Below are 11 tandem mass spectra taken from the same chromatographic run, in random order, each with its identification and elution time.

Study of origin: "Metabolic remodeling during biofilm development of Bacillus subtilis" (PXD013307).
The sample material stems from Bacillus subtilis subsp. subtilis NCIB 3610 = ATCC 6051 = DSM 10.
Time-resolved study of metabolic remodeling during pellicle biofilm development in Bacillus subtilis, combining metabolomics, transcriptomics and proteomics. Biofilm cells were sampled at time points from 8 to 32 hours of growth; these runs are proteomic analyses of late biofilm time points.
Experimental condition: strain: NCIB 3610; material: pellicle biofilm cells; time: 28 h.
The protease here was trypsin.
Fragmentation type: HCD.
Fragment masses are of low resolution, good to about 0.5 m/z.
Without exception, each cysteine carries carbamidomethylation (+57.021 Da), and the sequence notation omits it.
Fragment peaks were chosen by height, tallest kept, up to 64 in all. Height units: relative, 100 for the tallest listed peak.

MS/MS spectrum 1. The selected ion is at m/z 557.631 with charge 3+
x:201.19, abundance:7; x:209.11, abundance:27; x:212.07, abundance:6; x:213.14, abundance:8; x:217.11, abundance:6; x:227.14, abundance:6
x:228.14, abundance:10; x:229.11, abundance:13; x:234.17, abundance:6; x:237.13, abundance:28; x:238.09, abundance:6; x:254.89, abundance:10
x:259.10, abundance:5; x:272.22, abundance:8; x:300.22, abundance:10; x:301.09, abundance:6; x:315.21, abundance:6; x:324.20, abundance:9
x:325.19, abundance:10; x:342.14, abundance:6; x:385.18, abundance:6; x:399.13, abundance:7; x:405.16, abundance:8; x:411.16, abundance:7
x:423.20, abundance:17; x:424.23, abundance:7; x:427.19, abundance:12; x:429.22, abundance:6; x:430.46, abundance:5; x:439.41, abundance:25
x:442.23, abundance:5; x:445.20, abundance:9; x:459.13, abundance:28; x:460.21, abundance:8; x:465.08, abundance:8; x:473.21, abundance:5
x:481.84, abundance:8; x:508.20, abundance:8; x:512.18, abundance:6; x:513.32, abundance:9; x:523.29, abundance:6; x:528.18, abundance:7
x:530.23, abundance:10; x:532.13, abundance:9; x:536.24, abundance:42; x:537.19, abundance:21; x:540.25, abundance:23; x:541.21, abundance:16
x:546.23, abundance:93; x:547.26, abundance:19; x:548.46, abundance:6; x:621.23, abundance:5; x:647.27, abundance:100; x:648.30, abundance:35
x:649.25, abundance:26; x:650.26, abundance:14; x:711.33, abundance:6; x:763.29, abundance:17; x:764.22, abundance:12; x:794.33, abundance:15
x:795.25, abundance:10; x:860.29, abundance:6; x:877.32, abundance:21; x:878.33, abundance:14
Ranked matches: {"HVWLLNNFTSGNIR": 0.99}
Fragment ions: y6+ at 647.27, y5+ at 546.23, b4+ at 536.24, y6+ isotope at 648.30, y4+ at 459.13, b2+ at 237.13, a2+ at 209.11, b7++ at 439.41, b7+ at 877.32, y5+ isotope at 547.26, b3+ at 423.20, b6+ at 763.29, y7+ at 794.33, b7+ isotope at 878.33, b5++ at 325.19, y6++ at 324.20, y4+ isotope at 460.21, b3-H2O+ at 405.16, y5-H2O+ at 528.18, y3-NH3+ at 385.18
Eluted at 46.5 min

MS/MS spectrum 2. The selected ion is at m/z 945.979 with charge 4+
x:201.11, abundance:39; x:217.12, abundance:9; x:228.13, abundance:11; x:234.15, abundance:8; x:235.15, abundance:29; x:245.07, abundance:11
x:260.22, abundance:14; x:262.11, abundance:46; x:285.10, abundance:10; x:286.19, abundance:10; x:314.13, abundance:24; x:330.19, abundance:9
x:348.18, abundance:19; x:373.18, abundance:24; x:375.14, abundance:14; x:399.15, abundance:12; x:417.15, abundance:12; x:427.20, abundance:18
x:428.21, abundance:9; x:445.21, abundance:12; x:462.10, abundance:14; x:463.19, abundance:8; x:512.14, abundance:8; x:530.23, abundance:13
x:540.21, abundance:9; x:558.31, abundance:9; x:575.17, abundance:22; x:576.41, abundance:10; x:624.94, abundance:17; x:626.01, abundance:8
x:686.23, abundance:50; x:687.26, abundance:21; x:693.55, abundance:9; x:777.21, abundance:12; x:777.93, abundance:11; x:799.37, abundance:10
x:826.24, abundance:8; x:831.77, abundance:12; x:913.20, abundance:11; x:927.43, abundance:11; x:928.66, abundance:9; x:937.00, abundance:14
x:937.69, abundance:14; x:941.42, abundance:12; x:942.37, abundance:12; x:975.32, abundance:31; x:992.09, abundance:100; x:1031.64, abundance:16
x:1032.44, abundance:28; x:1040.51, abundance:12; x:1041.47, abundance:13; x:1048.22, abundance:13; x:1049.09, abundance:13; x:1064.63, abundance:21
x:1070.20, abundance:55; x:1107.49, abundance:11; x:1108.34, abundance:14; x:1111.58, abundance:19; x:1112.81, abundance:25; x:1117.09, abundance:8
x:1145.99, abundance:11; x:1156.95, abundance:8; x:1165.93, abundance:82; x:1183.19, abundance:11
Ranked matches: {"AEFNLNGLDADEYPHLPQIEEHHAIQIPTDLLK": 0.99}
Fragment ions: y6+ at 686.23, b2+ at 201.11, y25+++ at 975.32, y3+ at 373.18, b5+ at 575.17, y6+ isotope at 687.26, y10+ at 1111.58, b3+ at 348.18, y11++ at 624.94, y27+++ at 1031.64, b4+ at 462.10, y2+ at 260.22, y18++ at 1048.22, y20+++ at 777.21, precursor-H2O++++ at 941.42, y9+ at 1040.51, y8+ at 927.43, y29+++ or y19-H2O++ at 1107.49, y7+ at 799.37
Eluted at 54.7 min

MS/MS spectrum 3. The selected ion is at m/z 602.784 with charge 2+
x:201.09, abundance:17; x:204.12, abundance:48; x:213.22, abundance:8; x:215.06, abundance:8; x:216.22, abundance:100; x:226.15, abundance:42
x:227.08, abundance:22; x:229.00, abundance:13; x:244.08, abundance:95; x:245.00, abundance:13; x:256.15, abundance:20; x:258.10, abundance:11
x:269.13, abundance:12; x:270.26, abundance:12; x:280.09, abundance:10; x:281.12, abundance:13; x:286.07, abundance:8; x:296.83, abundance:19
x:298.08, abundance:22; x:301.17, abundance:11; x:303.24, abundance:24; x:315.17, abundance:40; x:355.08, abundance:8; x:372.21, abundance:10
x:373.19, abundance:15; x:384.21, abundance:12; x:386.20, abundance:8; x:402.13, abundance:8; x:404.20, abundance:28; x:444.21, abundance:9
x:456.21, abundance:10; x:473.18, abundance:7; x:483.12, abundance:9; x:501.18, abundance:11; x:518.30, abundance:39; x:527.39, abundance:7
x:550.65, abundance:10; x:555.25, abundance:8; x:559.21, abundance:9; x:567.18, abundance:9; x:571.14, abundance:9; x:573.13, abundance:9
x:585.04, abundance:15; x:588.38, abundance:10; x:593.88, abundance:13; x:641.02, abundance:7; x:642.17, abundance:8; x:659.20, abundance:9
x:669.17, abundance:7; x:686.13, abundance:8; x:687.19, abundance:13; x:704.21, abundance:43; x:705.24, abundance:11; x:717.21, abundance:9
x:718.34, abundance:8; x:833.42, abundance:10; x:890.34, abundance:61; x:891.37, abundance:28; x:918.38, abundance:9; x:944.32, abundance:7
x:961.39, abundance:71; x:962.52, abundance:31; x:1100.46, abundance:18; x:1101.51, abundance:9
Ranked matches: {"NEAGEWNTVGK": 0.99}
Fragment ions: a2+ at 216.22, b2+ at 244.08, y9+ at 961.39, y8+ at 890.34, y2+ at 204.12, y6+ at 704.21, b2-H2O+ at 226.15, b3+ at 315.17, y5+ at 518.30, y9+ isotope at 962.52, y8+ isotope at 891.37, y4+ at 404.20, y3+ at 303.24, b3-NH3+ at 298.08, precursor-H2O++ at 593.88, b6+ at 687.19, b5+ at 501.18, y6+ isotope at 705.24, b4+ at 372.21, y7+ at 833.42, b5-H2O+ at 483.12, y4-H2O+ at 386.20, y3-NH3+ at 286.07, b4-NH3+ at 355.08, b6-H2O+ at 669.17, a5+ at 473.18, y9-NH3+ at 944.32
Eluted at 24.7 min

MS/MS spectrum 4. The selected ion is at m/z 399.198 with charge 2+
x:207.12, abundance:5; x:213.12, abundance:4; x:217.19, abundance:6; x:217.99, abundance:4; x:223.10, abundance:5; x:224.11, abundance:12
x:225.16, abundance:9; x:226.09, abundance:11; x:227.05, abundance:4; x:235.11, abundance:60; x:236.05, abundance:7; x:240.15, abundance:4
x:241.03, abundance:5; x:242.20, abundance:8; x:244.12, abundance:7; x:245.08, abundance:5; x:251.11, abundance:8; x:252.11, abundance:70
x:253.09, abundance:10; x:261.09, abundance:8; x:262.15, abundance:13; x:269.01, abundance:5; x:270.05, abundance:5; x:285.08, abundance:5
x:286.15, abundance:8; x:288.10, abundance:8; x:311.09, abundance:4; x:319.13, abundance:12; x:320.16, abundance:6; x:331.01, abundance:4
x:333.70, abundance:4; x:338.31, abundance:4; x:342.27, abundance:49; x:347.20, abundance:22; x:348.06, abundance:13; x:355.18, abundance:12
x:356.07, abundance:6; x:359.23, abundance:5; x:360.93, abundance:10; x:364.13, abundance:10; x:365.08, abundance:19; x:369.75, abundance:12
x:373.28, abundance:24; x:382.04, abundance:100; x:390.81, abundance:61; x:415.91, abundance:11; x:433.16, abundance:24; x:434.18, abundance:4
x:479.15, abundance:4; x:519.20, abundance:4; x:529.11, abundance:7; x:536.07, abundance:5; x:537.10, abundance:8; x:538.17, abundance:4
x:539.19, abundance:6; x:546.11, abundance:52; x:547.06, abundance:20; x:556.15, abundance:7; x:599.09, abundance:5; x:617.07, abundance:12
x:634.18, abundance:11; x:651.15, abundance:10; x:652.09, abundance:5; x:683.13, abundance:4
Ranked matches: {"NHLNGDK": 0.99}
Fragment ions: b2+ at 252.11, b2-NH3+ at 235.11, y5+ at 546.11, y6++ at 342.27, y4+ at 433.16, b3-H2O+ at 347.20, y5+ isotope at 547.06, b3+ at 365.08, y2+ at 262.15, y3+ at 319.13, a2+ at 224.11, b6-NH3+ at 634.18, b6+ at 651.15, y2-H2O+ at 244.12, b5+ at 536.07, b6+ isotope at 652.09, b5-NH3+ at 519.20, y4+ isotope at 434.18, b4+ at 479.15
Eluted at 13.9 min

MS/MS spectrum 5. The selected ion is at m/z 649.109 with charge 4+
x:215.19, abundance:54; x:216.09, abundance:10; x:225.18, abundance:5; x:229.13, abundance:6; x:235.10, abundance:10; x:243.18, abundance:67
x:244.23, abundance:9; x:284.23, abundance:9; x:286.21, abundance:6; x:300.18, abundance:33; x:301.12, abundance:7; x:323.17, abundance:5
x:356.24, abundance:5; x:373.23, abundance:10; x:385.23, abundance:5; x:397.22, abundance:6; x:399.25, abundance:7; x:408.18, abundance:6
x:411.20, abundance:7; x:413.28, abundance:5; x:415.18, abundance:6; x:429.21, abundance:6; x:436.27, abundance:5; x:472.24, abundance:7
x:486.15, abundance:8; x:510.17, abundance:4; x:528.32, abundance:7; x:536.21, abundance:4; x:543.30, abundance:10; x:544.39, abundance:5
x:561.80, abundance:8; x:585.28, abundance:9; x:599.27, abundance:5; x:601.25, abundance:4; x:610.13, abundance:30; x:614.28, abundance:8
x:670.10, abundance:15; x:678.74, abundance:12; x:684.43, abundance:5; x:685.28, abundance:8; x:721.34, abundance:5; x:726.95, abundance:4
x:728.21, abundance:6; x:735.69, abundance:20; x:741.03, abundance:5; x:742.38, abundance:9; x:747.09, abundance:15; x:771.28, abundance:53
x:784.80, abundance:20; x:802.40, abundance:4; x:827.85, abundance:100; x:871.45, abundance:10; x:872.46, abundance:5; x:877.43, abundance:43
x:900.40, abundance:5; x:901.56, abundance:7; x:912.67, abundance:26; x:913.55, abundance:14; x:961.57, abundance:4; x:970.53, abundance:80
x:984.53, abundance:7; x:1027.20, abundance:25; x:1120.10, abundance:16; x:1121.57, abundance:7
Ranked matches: {"IELGEIDAVLANHPHIEQAAVVVR": 0.99}
Fragment ions: y15++ or y23+++ at 827.85, b2+ at 243.18, a2+ at 215.19, y14++ at 771.28, y16++ at 877.43, y17++ at 912.67, y21++ at 1120.10, y21+++ at 747.09, y8+ at 871.45, y3+ at 373.23, y5+ at 543.30, y7+ at 742.38, y16+++ at 585.28, y10++ at 561.80, y6+ at 614.28, y4+ at 472.24, y10+ at 1121.57, y9+ at 984.53, b4+ at 413.28, a4+ at 385.23, y8++ at 436.27, b2-H2O+ at 225.18, y8+ isotope at 872.46, y5+ isotope at 544.39
Eluted at 50.8 min

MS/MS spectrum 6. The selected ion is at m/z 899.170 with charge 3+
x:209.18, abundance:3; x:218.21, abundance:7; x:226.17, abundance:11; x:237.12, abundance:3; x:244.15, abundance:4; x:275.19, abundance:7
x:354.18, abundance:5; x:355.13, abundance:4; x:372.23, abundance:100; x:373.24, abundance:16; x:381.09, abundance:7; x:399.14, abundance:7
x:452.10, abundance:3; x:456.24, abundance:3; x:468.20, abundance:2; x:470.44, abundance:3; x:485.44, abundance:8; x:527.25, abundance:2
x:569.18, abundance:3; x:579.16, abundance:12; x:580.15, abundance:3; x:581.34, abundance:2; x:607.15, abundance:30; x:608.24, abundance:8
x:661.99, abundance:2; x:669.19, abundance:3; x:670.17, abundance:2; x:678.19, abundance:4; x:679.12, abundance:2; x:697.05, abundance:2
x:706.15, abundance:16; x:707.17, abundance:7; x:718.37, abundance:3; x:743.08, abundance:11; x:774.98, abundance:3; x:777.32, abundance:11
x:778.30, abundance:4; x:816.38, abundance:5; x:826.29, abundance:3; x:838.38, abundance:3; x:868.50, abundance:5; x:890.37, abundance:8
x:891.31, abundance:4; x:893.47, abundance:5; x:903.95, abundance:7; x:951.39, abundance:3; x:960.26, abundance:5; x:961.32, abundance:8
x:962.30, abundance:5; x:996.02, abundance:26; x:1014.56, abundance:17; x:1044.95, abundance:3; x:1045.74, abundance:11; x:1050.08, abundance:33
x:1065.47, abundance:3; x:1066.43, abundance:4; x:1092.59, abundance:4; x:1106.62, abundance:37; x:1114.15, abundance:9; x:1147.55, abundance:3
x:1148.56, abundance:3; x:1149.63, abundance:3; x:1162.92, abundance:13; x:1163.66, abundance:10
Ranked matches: {"[Gln->pyro-Glu]-QADTAHVALAWLLTRPAIDAIIPGAK": 0.99}
Fragment ions: y4+ at 372.23, b6+ at 607.15, y19++ at 996.02, y4+ isotope at 373.24, b7+ at 706.15, b22++ at 1162.92, y16+++ or a6+ at 579.16, b8+ at 777.32, y21+++ at 743.08, y21++ at 1114.15, b6+ isotope at 608.24, b9+ at 890.37, b10+ at 961.32, y2+ at 218.21, y3+ at 275.19, b7+ isotope at 707.17, b4-H2O+ at 381.09, b4+ at 399.14, y18++ at 960.26, b10+ isotope at 962.30, b9+ isotope at 891.31, b8+ isotope at 778.30, y14++ at 718.37, b5-H2O+ at 452.10, y11+ at 1065.47, y15++ at 774.98, b11+ at 1147.55, y13++ at 661.99
Eluted at 69.2 min

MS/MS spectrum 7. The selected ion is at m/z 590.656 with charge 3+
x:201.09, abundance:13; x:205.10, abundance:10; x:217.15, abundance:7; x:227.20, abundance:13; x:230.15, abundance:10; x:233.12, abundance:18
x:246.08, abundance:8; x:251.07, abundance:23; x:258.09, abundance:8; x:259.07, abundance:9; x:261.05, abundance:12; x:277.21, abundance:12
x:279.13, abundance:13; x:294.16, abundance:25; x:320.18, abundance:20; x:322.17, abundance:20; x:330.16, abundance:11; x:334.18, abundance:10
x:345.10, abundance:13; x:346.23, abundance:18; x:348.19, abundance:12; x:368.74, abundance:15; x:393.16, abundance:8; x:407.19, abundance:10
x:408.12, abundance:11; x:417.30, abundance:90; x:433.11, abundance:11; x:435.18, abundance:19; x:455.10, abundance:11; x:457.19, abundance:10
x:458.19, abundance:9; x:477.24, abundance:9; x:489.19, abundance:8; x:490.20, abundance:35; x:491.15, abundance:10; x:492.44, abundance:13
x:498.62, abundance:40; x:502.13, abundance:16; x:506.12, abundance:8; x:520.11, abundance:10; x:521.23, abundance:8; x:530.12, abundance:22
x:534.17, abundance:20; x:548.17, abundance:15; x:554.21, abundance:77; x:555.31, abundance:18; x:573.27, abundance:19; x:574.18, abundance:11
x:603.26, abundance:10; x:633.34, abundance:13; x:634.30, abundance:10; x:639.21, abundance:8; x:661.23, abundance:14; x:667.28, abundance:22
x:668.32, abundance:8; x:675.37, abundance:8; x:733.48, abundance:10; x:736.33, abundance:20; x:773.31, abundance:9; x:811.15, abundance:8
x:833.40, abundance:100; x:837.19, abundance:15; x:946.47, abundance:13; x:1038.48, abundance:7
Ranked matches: {"VVTGYLVNSGLLPYM[Oxidation]K": 0.99}
Fragment ions: y4+ at 554.21, y2+ at 294.16, y5+ at 667.28, y13++ at 736.33, y4+ isotope at 555.31, b6+ at 633.34, y3+ at 457.19, y5++ at 334.18, b5+ or y9++ at 520.11, y5+ isotope at 668.32, y9+ at 1038.48
Eluted at 49.2 min

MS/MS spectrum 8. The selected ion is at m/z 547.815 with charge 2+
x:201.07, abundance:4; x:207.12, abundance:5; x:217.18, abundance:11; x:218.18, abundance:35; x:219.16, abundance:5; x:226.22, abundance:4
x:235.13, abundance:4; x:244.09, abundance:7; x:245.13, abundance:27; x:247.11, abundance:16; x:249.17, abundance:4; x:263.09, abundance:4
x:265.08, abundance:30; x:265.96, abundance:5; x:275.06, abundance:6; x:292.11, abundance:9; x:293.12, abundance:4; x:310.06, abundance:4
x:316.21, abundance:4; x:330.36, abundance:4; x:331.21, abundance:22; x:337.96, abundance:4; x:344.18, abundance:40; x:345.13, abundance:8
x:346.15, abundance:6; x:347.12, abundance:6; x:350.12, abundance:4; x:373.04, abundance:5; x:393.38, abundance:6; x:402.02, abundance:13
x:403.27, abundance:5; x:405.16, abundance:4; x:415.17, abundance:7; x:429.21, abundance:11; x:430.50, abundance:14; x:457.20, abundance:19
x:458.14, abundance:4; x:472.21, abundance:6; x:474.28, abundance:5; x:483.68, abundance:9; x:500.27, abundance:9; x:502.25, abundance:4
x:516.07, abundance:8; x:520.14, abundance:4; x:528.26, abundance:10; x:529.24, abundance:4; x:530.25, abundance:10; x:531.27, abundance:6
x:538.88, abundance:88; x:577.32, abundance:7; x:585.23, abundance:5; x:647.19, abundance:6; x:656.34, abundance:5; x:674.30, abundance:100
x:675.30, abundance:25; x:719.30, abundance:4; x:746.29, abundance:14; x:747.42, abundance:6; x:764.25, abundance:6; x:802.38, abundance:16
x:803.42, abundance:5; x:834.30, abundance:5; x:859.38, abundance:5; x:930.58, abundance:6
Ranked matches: {"EYKPFVIAK": 0.99}
Fragment ions: y6+ at 674.30, precursor-H2O++ at 538.88, y2+ at 218.18, a2+ at 265.08, y6+ isotope at 675.30, y3+ at 331.21, y7+ at 802.38, b6-H2O+ at 746.29, y4+ or b7-H2O++ at 430.50, y7++ at 402.02, y8++ at 483.68, b4-H2O+ at 500.27, y5+ at 577.32, b6+ at 764.25, b8-H2O+ at 930.58, b5-H2O+ at 647.19, b2-H2O+ at 275.06, y7+ isotope at 803.42, b7-H2O+ at 859.38, y2-NH3+ at 201.07
Eluted at 31.1 min

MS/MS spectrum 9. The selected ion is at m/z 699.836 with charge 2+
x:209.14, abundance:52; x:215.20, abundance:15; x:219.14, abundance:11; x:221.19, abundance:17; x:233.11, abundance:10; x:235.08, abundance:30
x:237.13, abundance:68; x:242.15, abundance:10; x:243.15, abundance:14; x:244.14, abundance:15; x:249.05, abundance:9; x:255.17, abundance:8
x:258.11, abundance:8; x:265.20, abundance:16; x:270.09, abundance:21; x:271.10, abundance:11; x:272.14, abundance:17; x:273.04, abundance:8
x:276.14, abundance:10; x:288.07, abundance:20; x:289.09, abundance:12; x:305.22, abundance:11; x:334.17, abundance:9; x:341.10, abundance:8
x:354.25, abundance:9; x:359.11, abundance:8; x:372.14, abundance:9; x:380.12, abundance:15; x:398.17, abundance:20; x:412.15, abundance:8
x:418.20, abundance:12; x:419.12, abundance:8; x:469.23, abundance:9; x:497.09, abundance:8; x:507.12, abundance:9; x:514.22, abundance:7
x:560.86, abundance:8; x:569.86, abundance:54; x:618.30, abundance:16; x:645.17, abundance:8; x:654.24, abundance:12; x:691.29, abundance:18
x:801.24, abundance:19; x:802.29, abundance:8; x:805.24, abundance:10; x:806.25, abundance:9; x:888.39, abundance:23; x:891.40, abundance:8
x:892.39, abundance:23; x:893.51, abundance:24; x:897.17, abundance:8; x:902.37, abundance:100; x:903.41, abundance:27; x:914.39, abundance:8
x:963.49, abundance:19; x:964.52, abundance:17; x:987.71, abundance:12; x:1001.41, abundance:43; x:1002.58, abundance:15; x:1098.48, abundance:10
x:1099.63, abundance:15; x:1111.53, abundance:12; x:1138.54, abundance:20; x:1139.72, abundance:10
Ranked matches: {"YPHVTFFMSGGR": 0.99}
Fragment ions: y8+ at 902.37, y10++ at 569.86, y9+ at 1001.41, y8+ isotope at 903.41, b7+ at 892.39, y10+ at 1138.54, b3+ at 398.17, y7+ at 801.24, y3-NH3+ at 272.14, y11++ at 618.30, y9+ isotope at 1002.58, b3-H2O+ at 380.12, b2-H2O+ at 243.15, y3+ at 289.09, y6+ at 654.24, y10+ isotope at 1139.72, a2+ at 233.11, a4+ at 469.23, y5+ at 507.12, y4-NH3+ at 359.11, b4+ at 497.09, y7+ isotope at 802.29, y10-H2O++ at 560.86
Eluted at 41.3 min

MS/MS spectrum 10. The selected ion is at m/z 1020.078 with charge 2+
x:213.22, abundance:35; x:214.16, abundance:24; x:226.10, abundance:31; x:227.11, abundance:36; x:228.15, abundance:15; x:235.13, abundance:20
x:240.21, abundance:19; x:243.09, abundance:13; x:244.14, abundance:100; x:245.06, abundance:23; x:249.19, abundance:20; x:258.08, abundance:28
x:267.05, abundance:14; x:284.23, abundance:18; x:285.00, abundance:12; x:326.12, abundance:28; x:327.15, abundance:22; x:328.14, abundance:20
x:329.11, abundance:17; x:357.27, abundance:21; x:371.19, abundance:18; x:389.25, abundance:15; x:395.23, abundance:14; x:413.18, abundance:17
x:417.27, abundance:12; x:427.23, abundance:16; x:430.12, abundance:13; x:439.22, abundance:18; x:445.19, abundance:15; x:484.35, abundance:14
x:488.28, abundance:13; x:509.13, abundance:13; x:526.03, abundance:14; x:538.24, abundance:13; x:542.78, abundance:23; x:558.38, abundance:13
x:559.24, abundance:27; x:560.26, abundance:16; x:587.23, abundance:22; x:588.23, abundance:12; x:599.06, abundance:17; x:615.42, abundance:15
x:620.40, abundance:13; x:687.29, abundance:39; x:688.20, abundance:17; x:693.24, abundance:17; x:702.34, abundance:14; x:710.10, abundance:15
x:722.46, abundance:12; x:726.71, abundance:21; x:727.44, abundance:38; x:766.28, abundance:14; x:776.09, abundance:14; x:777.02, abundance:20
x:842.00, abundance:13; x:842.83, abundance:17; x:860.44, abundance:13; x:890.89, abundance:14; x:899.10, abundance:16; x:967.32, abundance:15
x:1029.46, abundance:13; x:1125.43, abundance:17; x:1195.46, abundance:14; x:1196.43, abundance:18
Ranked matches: {"KAETEKPDLIVLDVMLPK": 0.99}
Fragment ions: y2+ at 244.14, b6+ at 687.29, y2-NH3+ at 227.11, y2-H2O+ at 226.10, b5+ at 559.24, y5+ at 587.23, y3+ at 357.27, b3+ at 329.11, b4-NH3+ at 413.18, b6+ isotope at 688.20, y6+ at 702.34, y4+ at 488.28, b4+ at 430.12
Eluted at 53.1 min

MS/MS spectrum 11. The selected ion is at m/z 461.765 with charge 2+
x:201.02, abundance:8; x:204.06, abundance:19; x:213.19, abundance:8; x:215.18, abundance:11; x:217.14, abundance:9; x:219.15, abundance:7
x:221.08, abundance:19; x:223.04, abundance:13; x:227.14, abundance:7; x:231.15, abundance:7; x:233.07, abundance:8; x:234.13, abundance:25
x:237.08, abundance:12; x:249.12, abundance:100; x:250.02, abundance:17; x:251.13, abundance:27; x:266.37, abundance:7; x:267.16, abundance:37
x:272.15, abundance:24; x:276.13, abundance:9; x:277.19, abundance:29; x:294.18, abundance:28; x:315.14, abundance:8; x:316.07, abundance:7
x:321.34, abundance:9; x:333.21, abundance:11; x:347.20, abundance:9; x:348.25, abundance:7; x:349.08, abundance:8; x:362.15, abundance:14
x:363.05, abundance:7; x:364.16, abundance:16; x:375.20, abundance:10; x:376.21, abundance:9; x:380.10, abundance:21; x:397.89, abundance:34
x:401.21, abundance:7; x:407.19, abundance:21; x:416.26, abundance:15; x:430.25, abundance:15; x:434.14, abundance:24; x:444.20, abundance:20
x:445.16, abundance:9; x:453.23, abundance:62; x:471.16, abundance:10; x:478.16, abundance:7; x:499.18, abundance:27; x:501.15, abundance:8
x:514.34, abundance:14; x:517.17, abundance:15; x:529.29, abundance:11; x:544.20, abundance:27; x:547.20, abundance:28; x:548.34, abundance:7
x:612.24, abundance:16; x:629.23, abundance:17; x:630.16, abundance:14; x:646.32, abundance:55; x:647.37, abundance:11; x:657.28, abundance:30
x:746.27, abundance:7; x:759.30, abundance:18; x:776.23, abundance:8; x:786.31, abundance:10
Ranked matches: {"YLVLTEGK": 0.99}
Fragment ions: a2+ at 249.12, y6+ at 646.32, b2+ at 277.19, y5+ at 547.20, y4+ at 434.14, y2+ at 204.06, y7+ at 759.30, y6-NH3+ at 629.23, y3+ at 333.21, y6+ isotope at 647.37, y3-H2O+ at 315.14, y5+ isotope at 548.34
Eluted at 31.7 min